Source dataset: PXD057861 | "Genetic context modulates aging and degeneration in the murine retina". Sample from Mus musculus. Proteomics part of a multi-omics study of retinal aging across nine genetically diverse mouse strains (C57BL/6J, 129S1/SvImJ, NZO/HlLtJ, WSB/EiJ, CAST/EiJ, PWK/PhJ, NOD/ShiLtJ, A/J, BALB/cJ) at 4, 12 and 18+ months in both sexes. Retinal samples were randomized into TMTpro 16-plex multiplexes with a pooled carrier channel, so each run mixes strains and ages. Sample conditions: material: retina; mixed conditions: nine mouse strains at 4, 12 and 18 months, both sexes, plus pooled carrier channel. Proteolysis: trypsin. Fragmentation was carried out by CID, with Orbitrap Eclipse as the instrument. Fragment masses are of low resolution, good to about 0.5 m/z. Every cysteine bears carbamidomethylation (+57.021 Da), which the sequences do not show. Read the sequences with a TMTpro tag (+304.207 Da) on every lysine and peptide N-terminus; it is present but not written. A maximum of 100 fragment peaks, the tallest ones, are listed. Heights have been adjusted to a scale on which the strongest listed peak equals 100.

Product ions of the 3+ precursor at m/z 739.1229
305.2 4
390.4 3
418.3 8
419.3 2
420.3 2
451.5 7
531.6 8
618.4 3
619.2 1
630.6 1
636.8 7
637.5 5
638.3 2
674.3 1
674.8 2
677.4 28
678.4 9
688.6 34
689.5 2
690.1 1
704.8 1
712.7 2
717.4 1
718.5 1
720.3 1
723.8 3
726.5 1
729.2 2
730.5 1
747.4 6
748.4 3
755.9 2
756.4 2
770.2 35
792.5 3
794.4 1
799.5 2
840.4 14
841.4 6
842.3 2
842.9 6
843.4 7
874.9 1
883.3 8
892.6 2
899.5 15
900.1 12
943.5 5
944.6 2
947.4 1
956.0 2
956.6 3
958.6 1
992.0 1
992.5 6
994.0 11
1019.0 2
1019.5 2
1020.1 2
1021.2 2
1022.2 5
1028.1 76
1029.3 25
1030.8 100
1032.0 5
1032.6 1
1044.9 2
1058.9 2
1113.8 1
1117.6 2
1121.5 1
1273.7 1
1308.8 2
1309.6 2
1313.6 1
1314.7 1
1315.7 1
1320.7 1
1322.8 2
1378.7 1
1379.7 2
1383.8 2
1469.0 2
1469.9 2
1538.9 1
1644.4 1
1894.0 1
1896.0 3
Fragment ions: [(451.5, "y1 +K"), (677.4, "y3 +PE"), (840.4, "y4 +Y"), (636.8, "y5^2 +K"), (843.4, "y9^2"), (899.5, "y10^2 +I"), (418.3, "b1 +I"), (531.6, "b2 +I"), (618.4, "b3 +S"), (747.4, "b4 +E"), (943.5, "b6 +PV"), (688.6, "b7^2 +K"), (770.2, "b8^2 +Y"), (883.3, "b10^2 +PE"), (390.4, "a1"), (419.3, "b1 isotope"), (619.2, "b3 isotope"), (678.4, "y3 isotope"), (748.4, "b4 isotope"), (841.4, "y4 isotope"), (944.6, "b6 isotope")]
Match: IISEPVKYPEK (confidence 99%)
Precursor mass error: +1.1 ppm
Bonds covered: 8 of 10
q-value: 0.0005
Protein's organism: Mus musculus
Residues whose order the peaks leave open: P5-V6, P9-E10